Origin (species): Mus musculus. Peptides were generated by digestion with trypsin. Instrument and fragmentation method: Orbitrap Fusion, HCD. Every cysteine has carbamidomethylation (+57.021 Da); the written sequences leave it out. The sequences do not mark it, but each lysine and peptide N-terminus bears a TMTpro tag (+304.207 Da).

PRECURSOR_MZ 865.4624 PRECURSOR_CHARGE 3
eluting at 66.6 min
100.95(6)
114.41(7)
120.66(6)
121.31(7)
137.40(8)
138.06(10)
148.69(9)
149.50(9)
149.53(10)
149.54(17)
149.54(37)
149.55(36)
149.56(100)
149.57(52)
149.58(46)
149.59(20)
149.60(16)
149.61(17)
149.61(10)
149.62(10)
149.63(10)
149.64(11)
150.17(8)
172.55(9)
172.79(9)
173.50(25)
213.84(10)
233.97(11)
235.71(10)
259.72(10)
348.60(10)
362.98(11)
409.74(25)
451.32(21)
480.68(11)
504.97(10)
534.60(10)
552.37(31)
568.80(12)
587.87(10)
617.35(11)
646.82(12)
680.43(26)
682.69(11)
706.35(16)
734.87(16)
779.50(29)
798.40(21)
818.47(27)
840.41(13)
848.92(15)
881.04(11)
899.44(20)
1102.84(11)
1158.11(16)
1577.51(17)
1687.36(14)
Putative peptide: RLEN[Deamidated]GSSSSSTTTTTVQTK [90%]
Modifications: deamidation on N4 | Monoisotopic mass: 2593.3692 Da | Matched intensity: 26% | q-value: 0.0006 | Measured neutral mass: 2593.365 Da
Matched peaks:
b4++	409.74
y1	451.32
y2	552.37
b8++	568.80
b10-H2O++	646.82
y3	680.43
b11++	706.35
y4	779.50
b13-H2O++	798.40
b4	818.47
b14-H2O++	848.92
b15-H2O++	899.44